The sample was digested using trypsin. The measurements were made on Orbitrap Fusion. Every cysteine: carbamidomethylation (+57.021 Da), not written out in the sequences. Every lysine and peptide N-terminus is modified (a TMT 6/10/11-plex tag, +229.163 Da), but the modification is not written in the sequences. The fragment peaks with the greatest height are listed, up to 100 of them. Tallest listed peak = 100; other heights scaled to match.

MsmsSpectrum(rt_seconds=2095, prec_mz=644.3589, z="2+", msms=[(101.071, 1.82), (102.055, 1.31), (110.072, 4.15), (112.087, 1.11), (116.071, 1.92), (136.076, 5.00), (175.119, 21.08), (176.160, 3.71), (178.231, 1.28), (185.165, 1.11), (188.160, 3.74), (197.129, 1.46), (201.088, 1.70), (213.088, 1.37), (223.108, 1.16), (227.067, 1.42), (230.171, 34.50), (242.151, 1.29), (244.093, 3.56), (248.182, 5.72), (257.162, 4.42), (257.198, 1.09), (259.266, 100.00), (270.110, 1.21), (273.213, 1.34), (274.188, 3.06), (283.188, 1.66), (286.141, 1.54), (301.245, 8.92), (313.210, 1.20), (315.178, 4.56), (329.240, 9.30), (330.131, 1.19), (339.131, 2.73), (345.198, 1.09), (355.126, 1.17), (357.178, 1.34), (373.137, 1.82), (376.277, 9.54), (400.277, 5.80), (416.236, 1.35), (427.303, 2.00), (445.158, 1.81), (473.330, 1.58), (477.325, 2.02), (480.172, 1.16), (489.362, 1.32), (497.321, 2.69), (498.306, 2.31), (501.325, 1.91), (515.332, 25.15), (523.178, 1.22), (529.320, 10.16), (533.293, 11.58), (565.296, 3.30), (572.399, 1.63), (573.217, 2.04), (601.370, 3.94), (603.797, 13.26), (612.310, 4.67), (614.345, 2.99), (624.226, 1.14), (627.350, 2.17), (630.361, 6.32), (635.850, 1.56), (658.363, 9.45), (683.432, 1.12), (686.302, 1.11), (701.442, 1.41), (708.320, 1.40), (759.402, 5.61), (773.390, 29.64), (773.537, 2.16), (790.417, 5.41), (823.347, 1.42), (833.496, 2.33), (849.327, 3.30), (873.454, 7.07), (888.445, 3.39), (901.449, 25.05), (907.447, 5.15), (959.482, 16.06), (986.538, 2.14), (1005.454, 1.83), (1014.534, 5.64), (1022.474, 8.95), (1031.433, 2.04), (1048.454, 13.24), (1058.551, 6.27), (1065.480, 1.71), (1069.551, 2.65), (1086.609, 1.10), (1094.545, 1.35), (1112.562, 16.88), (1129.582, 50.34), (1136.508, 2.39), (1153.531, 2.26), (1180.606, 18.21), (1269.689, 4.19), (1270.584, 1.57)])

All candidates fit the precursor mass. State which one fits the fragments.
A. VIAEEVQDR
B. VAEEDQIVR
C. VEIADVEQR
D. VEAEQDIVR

B
Matched b and y fragment ions: 3 for A, 14 for B, 3 for C and 10 for D.

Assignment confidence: 0.99
What each peak is: 175.12 y1, 274.19 y2, 515.33 y4, 630.36 y5, 759.40 y6, 888.45 y7, 959.48 y8, 329.24 b1, 400.28 b2, 529.32 b3, 658.36 b4, 773.39 b5, 901.45 b6, 1014.53 b7, 257.16 y2-NH3, 497.32 y4-H2O, 498.31 y4-NH3, 301.25 a1, 501.33 a3, 873.45 a6, 986.54 a7, 635.85 parent-NH3^2+, 330.13 internal AEE, 355.13 internal EDQ-H2O, 357.18 internal DQI, 373.14 internal EDQ, 445.16 internal AEED, 101.07 Q immonium, 102.06 E immonium, 112.09 R-NH3 immonium, 230.17 whole tag